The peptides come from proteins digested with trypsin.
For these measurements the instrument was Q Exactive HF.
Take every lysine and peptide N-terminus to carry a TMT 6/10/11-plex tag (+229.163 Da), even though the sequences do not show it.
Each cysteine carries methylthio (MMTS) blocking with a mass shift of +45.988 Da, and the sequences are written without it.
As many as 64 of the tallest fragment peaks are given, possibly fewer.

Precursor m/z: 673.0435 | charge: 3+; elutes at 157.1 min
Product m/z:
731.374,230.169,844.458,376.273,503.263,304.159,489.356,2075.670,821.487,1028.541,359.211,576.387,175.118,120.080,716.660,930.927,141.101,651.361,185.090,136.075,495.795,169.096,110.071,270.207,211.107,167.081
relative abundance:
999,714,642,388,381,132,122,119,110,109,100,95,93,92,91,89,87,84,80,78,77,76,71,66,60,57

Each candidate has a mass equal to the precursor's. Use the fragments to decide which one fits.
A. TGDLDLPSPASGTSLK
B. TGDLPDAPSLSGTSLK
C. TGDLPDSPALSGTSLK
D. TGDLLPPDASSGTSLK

Answer: A
Match counts for b and y ions: 8 for A, 5 for B, 5 for C and 5 for D.

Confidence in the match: 0.99
Identified fragments: y1 = 376.273; y2 = 489.356; y3 = 576.387; y6 = 821.487; b3 = 503.263; b5 = 731.374; b6 = 844.458; b8 = 1028.541; internal PA-28 = 141.101; internal PS-18 = 167.081; internal PA = 169.096; internal PS = 185.090; cleaved tag = 230.169